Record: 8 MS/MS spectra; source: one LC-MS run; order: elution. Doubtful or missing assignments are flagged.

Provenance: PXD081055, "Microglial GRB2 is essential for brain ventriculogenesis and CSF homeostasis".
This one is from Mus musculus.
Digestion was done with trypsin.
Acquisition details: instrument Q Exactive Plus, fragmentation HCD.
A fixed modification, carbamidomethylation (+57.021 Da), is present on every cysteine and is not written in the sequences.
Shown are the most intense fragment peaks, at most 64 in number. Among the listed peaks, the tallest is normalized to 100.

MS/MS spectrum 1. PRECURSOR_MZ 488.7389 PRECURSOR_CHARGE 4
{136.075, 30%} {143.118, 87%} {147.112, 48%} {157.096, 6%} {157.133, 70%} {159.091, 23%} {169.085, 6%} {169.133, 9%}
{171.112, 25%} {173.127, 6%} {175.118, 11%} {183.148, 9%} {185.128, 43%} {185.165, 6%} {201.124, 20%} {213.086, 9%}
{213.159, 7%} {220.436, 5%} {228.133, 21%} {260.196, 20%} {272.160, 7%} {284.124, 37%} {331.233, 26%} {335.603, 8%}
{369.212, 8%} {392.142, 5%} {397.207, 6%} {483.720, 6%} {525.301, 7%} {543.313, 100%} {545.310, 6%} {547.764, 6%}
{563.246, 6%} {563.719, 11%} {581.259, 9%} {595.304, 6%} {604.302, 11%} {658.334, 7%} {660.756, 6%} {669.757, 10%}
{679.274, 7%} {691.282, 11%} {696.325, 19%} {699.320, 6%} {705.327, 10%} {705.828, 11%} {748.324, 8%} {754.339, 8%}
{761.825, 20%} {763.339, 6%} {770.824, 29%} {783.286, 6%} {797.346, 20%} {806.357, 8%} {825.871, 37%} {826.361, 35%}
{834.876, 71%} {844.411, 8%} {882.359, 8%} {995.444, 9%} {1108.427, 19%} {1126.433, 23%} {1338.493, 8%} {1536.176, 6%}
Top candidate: IAVGSDSDLVIWDPDALK with a calcium ion in place of two protons (+37.947 Da); the site is not settled
Estimated confidence: strong
Alternatives: none found
Protein's organism: Mus musculus
Measured neutral mass: 1950.926 Da
Assignments:
{136.075, 30%}(?) {143.118, 87%}(internal AV-CO) {147.112, 48%}(y(1)) {157.096, 6%}(internal VG) {157.133, 70%}(a(2)) {159.091, 23%}(W immonium) {169.085, 6%}(?) {169.133, 9%}(?)
{171.112, 25%}(internal AV) {173.127, 6%}(?) {175.118, 11%}(?) {183.148, 9%}(?) {185.128, 43%}(b(2)) {185.165, 6%}(internal LV-CO) {201.124, 20%}(?) {213.086, 9%}(internal DP)
{213.159, 7%}(internal LV) {220.436, 5%}(?) {228.133, 21%}(internal AVG) {260.196, 20%}(y(2)) {272.160, 7%}(y(5)^2) {284.124, 37%}(internal PDA) {331.233, 26%}(y(3)) {335.603, 8%}(?)
{369.212, 8%}(?) {392.142, 5%}(?) {397.207, 6%}(internal PDAL) {483.720, 6%}(?) {525.301, 7%}(y(5)-H2O) {543.313, 100%}(y(5)) {545.310, 6%}(?) {547.764, 6%}(?)
{563.246, 6%}(?) {563.719, 11%}(?) {581.259, 9%}(?) {595.304, 6%}(?) {604.302, 11%}(?) {658.334, 7%}(y(6)) {660.756, 6%}(?) {669.757, 10%}(?)
{679.274, 7%}(?) {691.282, 11%}(?) {696.325, 19%}(y(12)-H2O^2) {699.320, 6%}(?) {705.327, 10%}(y(12)^2) {705.828, 11%}(y(12)^2+i) {748.324, 8%}(?) {754.339, 8%}(y(13)-NH3^2)
{761.825, 20%}(?) {763.339, 6%}(?) {770.824, 29%}(?) {783.286, 6%}(b(8)) {797.346, 20%}(y(14)-H2O^2) {806.357, 8%}(y(14)^2) {825.871, 37%}(y(15)-H2O^2) {826.361, 35%}(y(15)-NH3^2)
{834.876, 71%}(y(15)^2) {844.411, 8%}(y(7)) {882.359, 8%}(?) {995.444, 9%}(b(10)) {1108.427, 19%}(?) {1126.433, 23%}(?) {1338.493, 8%}(?) {1536.176, 6%}(?)

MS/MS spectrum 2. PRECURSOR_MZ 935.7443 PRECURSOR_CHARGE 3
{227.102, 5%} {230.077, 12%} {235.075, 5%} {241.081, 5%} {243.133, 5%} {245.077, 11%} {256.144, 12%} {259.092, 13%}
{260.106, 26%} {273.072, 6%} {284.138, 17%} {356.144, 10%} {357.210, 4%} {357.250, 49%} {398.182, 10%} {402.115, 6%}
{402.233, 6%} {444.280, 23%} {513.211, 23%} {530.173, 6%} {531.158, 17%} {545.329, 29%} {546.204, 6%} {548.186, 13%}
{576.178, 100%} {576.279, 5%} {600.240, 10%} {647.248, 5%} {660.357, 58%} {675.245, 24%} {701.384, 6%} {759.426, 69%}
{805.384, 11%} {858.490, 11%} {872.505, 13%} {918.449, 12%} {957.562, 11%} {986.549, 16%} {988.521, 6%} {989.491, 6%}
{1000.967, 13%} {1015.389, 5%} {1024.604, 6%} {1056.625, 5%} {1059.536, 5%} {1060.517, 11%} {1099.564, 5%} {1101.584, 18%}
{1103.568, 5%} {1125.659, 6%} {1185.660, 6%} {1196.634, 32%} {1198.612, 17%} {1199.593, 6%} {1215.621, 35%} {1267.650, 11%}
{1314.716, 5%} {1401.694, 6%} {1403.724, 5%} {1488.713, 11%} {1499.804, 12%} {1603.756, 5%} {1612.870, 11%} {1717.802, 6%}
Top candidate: EDSCNAGPEDIQSRIGHCM[Oxidation]LFHSK at M+1
Estimated confidence: weak
Alternatives: none found
Measured neutral mass: 2804.211 Da (M+1 peak)
Assignments:
{227.102, 5%}(?) {230.077, 12%}(?) {235.075, 5%}(?) {241.081, 5%}(?) {243.133, 5%}(?) {245.077, 11%}(b(2)) {256.144, 12%}(?) {259.092, 13%}(?)
{260.106, 26%}(?) {273.072, 6%}(?) {284.138, 17%}(?) {356.144, 10%}(?) {357.210, 4%}(?) {357.250, 49%}(?) {398.182, 10%}(?) {402.115, 6%}(?)
{402.233, 6%}(?) {444.280, 23%}(?) {513.211, 23%}(?) {530.173, 6%}(?) {531.158, 17%}(?) {545.329, 29%}(?) {546.204, 6%}(?) {548.186, 13%}(?)
{576.178, 100%}(?) {576.279, 5%}(?) {600.240, 10%}(?) {647.248, 5%}(?) {660.357, 58%}(?) {675.245, 24%}(?) {701.384, 6%}(?) {759.426, 69%}(?)
{805.384, 11%}(?) {858.490, 11%}(?) {872.505, 13%}(?) {918.449, 12%}(?) {957.562, 11%}(?) {986.549, 16%}(?) {988.521, 6%}(?) {989.491, 6%}(?)
{1000.967, 13%}(?) {1015.389, 5%}(?) {1024.604, 6%}(?) {1056.625, 5%}(?) {1059.536, 5%}(?) {1060.517, 11%}(?) {1099.564, 5%}(?) {1101.584, 18%}(?)
{1103.568, 5%}(?) {1125.659, 6%}(?) {1185.660, 6%}(?) {1196.634, 32%}(?) {1198.612, 17%}(?) {1199.593, 6%}(?) {1215.621, 35%}(?) {1267.650, 11%}(?)
{1314.716, 5%}(?) {1401.694, 6%}(y(11)) {1403.724, 5%}(?) {1488.713, 11%}(y(12)) {1499.804, 12%}(?) {1603.756, 5%}(?) {1612.870, 11%}(?) {1717.802, 6%}(?)

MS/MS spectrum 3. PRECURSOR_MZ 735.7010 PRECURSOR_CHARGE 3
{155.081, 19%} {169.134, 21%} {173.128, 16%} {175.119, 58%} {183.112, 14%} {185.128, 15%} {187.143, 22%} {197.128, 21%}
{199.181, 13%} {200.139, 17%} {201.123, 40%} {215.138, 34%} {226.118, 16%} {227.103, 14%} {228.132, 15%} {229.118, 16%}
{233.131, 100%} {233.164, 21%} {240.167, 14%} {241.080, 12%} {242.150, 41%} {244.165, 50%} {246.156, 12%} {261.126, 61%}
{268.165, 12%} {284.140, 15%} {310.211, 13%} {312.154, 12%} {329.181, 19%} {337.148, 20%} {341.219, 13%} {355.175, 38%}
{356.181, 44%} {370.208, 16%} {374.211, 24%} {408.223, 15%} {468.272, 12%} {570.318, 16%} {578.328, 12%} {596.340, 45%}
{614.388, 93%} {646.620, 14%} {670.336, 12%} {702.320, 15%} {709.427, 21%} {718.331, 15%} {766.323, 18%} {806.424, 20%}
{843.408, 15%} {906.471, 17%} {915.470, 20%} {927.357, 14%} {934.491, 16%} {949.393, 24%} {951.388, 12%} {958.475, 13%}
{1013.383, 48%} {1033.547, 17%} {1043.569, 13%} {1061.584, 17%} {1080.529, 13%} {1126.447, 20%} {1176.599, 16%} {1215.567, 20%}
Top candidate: QLSPGIIQQLLSCSCQM[Oxidation]PK at M+1
Estimated confidence: strong
Alternatives: none found
Modifications: oxidation on M17
Bond coverage: 7 of 18
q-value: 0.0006
Protein's organism: Mus musculus
Measured neutral mass: 2204.081 Da (M+1 peak)
Assignments:
{155.081, 19%}(?) {169.134, 21%}(?) {173.128, 16%}(?) {175.119, 58%}(?) {183.112, 14%}(?) {185.128, 15%}(?) {187.143, 22%}(?) {197.128, 21%}(?)
{199.181, 13%}(?) {200.139, 17%}(?) {201.123, 40%}(?) {215.138, 34%}(?) {226.118, 16%}(?) {227.103, 14%}(?) {228.132, 15%}(?) {229.118, 16%}(?)
{233.131, 100%}(?) {233.164, 21%}(?) {240.167, 14%}(?) {241.080, 12%}(?) {242.150, 41%}(b(2)) {244.165, 50%}(y(2)) {246.156, 12%}(?) {261.126, 61%}(?)
{268.165, 12%}(internal PGI) {284.140, 15%}(?) {310.211, 13%}(?) {312.154, 12%}(b(3)-NH3) {329.181, 19%}(b(3)) {337.148, 20%}(?) {341.219, 13%}(?) {355.175, 38%}(?)
{356.181, 44%}(?) {370.208, 16%}(internal IQQ) {374.211, 24%}(?) {408.223, 15%}(b(4)-H2O) {468.272, 12%}(?) {570.318, 16%}(?) {578.328, 12%}(b(6)-H2O) {596.340, 45%}(b(6))
{614.388, 93%}(?) {646.620, 14%}(?) {670.336, 12%}(?) {702.320, 15%}(y(6)-CH4SO) {709.427, 21%}(b(7)) {718.331, 15%}(?) {766.323, 18%}(y(6)) {806.424, 20%}(?)
{843.408, 15%}(?) {906.471, 17%}(?) {915.470, 20%}(?) {927.357, 14%}(?) {934.491, 16%}(?) {949.393, 24%}(?) {951.388, 12%}(?) {958.475, 13%}(?)
{1013.383, 48%}(y(8)) {1033.547, 17%}(?) {1043.569, 13%}(?) {1061.584, 17%}(b(10)-NH3) {1080.529, 13%}(?) {1126.447, 20%}(?) {1176.599, 16%}(?) {1215.567, 20%}(?)

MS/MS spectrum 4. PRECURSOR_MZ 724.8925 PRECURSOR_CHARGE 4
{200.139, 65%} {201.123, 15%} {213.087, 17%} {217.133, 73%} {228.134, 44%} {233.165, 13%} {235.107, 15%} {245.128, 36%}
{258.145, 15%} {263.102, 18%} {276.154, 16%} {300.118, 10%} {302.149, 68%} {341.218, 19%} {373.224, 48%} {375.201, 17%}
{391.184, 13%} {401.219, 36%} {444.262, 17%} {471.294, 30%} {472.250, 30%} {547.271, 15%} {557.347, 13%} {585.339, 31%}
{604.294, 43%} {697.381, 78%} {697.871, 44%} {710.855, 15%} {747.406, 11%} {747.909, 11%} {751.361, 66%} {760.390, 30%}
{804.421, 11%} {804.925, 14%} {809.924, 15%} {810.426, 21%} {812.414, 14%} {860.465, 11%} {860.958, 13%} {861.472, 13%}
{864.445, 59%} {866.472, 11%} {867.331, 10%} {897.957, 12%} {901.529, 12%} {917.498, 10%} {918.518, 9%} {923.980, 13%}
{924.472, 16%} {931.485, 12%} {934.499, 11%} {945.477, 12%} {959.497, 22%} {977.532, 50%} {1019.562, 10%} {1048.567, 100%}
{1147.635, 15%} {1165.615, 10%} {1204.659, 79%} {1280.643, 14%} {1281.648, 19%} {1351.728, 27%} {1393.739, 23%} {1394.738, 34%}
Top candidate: NLISPDLGVVFLNVPENLKDPEPNIK, carrying a sodium ion in place of a proton (+21.982 Da) at an undetermined site
Estimated confidence: weak
Alternatives: none found
Measured neutral mass: 2895.541 Da
Assignments:
{200.139, 65%}(a(2)) {201.123, 15%}(?) {213.087, 17%}(?) {217.133, 73%}(?) {228.134, 44%}(b(2)) {233.165, 13%}(?) {235.107, 15%}(?) {245.128, 36%}(?)
{258.145, 15%}(?) {263.102, 18%}(?) {276.154, 16%}(?) {300.118, 10%}(?) {302.149, 68%}(?) {341.218, 19%}(b(3)) {373.224, 48%}(?) {375.201, 17%}(?)
{391.184, 13%}(?) {401.219, 36%}(?) {444.262, 17%}(?) {471.294, 30%}(y(4)) {472.250, 30%}(?) {547.271, 15%}(?) {557.347, 13%}(?) {585.339, 31%}(?)
{604.294, 43%}(?) {697.381, 78%}(y(6)) {697.871, 44%}(?) {710.855, 15%}(?) {747.406, 11%}(?) {747.909, 11%}(?) {751.361, 66%}(?) {760.390, 30%}(?)
{804.421, 11%}(?) {804.925, 14%}(?) {809.924, 15%}(?) {810.426, 21%}(?) {812.414, 14%}(y(7)) {860.465, 11%}(y(15)^2) {860.958, 13%}(?) {861.472, 13%}(?)
{864.445, 59%}(?) {866.472, 11%}(?) {867.331, 10%}(?) {897.957, 12%}(?) {901.529, 12%}(?) {917.498, 10%}(?) {918.518, 9%}(?) {923.980, 13%}(?)
{924.472, 16%}(?) {931.485, 12%}(b(9)) {934.499, 11%}(?) {945.477, 12%}(?) {959.497, 22%}(?) {977.532, 50%}(?) {1019.562, 10%}(?) {1048.567, 100%}(?)
{1147.635, 15%}(?) {1165.615, 10%}(?) {1204.659, 79%}(?) {1280.643, 14%}(?) {1281.648, 19%}(?) {1351.728, 27%}(?) {1393.739, 23%}(y(12)) {1394.738, 34%}(y(12)+i)

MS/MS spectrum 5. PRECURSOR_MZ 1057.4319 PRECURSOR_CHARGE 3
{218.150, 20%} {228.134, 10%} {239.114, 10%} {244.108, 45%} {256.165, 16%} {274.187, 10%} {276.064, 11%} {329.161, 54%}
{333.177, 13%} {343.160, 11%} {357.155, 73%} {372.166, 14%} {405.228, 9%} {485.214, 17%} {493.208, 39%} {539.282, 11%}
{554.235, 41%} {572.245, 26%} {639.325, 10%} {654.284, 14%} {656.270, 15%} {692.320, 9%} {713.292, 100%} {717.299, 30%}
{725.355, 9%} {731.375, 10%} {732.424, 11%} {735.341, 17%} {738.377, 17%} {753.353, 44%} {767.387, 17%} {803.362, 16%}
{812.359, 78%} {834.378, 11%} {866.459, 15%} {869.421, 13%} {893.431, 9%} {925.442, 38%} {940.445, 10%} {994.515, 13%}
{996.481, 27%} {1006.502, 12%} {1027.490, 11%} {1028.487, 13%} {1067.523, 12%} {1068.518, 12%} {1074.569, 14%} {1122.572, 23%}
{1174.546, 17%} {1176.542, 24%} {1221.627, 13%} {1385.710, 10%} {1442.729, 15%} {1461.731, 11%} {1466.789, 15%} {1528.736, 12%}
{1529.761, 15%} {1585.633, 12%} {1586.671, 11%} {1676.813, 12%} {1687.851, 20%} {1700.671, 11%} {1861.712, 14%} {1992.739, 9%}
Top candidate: GWQSYVDNLMCDGCCQEAAIVGYCDAK
Estimated confidence: strong
Alternatives: none found
Modifications: only the fixed ones
Bond coverage: 11 of 26
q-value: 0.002
Protein's organism: Mus musculus
Measured neutral mass: 3169.274 Da
Peptide ends: one end was not made by the enzyme
Assignments:
{218.150, 20%}(y(2)) {228.134, 10%}(?) {239.114, 10%}(?) {244.108, 45%}(b(2)) {256.165, 16%}(internal AAI) {274.187, 10%}(?) {276.064, 11%}(?) {329.161, 54%}(?)
{333.177, 13%}(y(3)) {343.160, 11%}(internal DNL) {357.155, 73%}(?) {372.166, 14%}(b(3)) {405.228, 9%}(?) {485.214, 17%}(?) {493.208, 39%}(y(4)) {539.282, 11%}(?)
{554.235, 41%}(?) {572.245, 26%}(?) {639.325, 10%}(?) {654.284, 14%}(?) {656.270, 15%}(y(5)) {692.320, 9%}(?) {713.292, 100%}(y(6)) {717.299, 30%}(?)
{725.355, 9%}(?) {731.375, 10%}(?) {732.424, 11%}(?) {735.341, 17%}(?) {738.377, 17%}(?) {753.353, 44%}(?) {767.387, 17%}(?) {803.362, 16%}(?)
{812.359, 78%}(y(7)) {834.378, 11%}(?) {866.459, 15%}(?) {869.421, 13%}(?) {893.431, 9%}(?) {925.442, 38%}(y(8)) {940.445, 10%}(?) {994.515, 13%}(?)
{996.481, 27%}(y(9)) {1006.502, 12%}(?) {1027.490, 11%}(?) {1028.487, 13%}(?) {1067.523, 12%}(y(10)) {1068.518, 12%}(y(10)+i) {1074.569, 14%}(?) {1122.572, 23%}(?)
{1174.546, 17%}(?) {1176.542, 24%}(?) {1221.627, 13%}(?) {1385.710, 10%}(?) {1442.729, 15%}(?) {1461.731, 11%}(?) {1466.789, 15%}(?) {1528.736, 12%}(?)
{1529.761, 15%}(?) {1585.633, 12%}(parent^2) {1586.671, 11%}(?) {1676.813, 12%}(?) {1687.851, 20%}(?) {1700.671, 11%}(?) {1861.712, 14%}(?) {1992.739, 9%}(?)

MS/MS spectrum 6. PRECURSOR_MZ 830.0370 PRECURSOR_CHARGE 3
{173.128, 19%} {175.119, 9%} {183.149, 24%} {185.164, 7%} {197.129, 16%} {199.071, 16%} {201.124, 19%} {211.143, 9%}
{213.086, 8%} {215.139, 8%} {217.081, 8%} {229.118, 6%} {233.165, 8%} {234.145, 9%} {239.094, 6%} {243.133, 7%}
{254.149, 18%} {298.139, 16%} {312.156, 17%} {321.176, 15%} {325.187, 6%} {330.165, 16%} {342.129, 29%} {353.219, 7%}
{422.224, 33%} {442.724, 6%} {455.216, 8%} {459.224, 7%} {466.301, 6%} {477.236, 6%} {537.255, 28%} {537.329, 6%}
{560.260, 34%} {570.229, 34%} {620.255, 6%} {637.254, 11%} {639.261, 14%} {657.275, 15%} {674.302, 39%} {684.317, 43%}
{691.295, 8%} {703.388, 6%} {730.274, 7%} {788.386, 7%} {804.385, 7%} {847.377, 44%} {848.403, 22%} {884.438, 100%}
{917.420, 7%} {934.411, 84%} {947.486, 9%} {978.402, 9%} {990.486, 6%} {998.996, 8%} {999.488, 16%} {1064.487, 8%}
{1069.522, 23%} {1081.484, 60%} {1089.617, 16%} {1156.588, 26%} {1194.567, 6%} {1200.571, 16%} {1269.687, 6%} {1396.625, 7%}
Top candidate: ESLFCPDELDSLFSYFDTSSK at M+1
Estimated confidence: very strong
Alternatives: none found
Modifications: only the fixed ones
Bond coverage: 15 of 20
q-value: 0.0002
Protein's organism: Mus musculus
Measured neutral mass: 2487.089 Da (M+1 peak)
Assignments:
{173.128, 19%}(?) {175.119, 9%}(?) {183.149, 24%}(?) {185.164, 7%}(?) {197.129, 16%}(?) {199.071, 16%}(b(2)-H2O) {201.124, 19%}(?) {211.143, 9%}(?)
{213.086, 8%}(?) {215.139, 8%}(?) {217.081, 8%}(b(2)) {229.118, 6%}(?) {233.165, 8%}(?) {234.145, 9%}(y(2)) {239.094, 6%}(?) {243.133, 7%}(?)
{254.149, 18%}(?) {298.139, 16%}(?) {312.156, 17%}(b(3)-H2O) {321.176, 15%}(y(3)) {325.187, 6%}(?) {330.165, 16%}(b(3)) {342.129, 29%}(internal PDE) {353.219, 7%}(?)
{422.224, 33%}(y(4)) {442.724, 6%}(?) {455.216, 8%}(internal PDEL) {459.224, 7%}(b(4)-H2O) {466.301, 6%}(?) {477.236, 6%}(b(4)) {537.255, 28%}(y(5)) {537.329, 6%}(?)
{560.260, 34%}(?) {570.229, 34%}(?) {620.255, 6%}(?) {637.254, 11%}(b(5)) {639.261, 14%}(?) {657.275, 15%}(internal PDELDS) {674.302, 39%}(?) {684.317, 43%}(y(6))
{691.295, 8%}(?) {703.388, 6%}(?) {730.274, 7%}(?) {788.386, 7%}(?) {804.385, 7%}(?) {847.377, 44%}(y(7)) {848.403, 22%}(?) {884.438, 100%}(?)
{917.420, 7%}(y(16)-NH3^2) {934.411, 84%}(y(8)) {947.486, 9%}(?) {978.402, 9%}(b(8)) {990.486, 6%}(?) {998.996, 8%}(?) {999.488, 16%}(?) {1064.487, 8%}(?)
{1069.522, 23%}(?) {1081.484, 60%}(y(9)) {1089.617, 16%}(?) {1156.588, 26%}(?) {1194.567, 6%}(y(10)) {1200.571, 16%}(?) {1269.687, 6%}(?) {1396.625, 7%}(y(12))

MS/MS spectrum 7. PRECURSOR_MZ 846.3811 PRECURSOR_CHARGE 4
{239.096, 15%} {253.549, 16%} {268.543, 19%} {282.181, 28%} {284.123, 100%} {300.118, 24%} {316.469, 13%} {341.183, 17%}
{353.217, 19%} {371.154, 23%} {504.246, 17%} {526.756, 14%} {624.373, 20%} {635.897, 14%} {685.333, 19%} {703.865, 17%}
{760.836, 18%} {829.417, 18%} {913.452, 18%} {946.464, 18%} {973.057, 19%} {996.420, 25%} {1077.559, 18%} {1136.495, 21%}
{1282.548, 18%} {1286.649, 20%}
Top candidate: unassigned
Measured neutral mass: 3381.495 Da

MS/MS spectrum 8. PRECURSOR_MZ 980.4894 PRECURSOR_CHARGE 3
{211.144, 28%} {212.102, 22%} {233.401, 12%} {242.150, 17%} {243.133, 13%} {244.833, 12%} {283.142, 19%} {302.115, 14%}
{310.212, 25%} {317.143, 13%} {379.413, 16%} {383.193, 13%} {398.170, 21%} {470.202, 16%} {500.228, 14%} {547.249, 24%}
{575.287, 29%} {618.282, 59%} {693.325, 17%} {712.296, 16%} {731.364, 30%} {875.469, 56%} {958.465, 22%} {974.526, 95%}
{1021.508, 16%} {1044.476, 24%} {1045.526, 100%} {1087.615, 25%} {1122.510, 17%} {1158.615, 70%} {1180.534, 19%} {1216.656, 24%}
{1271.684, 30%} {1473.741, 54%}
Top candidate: AYYSPTPGDVQNFVQIISNLLAEENR at M+1
Estimated confidence: moderate
Alternatives: AYYSPTPGDVQN[Deamidated]FVQIISNLLAEENR - very weak
The extra dalton could be deamidation or an isotope peak.
Protein's organism: Mus musculus
Measured neutral mass: 2938.446 Da (M+1 peak)
Assignments under the best match:
{211.144, 28%}(?) {212.102, 22%}(?) {233.401, 12%}(?) {242.150, 17%}(?) {243.133, 13%}(?) {244.833, 12%}(?) {283.142, 19%}(?) {302.115, 14%}(?)
{310.212, 25%}(?) {317.143, 13%}(?) {379.413, 16%}(?) {383.193, 13%}(internal SPTP) {398.170, 21%}(b(3)) {470.202, 16%}(?) {500.228, 14%}(?) {547.249, 24%}(y(4))
{575.287, 29%}(?) {618.282, 59%}(y(5)) {693.325, 17%}(?) {712.296, 16%}(?) {731.364, 30%}(y(6)) {875.469, 56%}(?) {958.465, 22%}(?) {974.526, 95%}(?)
{1021.508, 16%}(?) {1044.476, 24%}(?) {1045.526, 100%}(y(9)) {1087.615, 25%}(?) {1122.510, 17%}(?) {1158.615, 70%}(y(10)) {1180.534, 19%}(?) {1216.656, 24%}(?)
{1271.684, 30%}(y(11)) {1473.741, 54%}(?)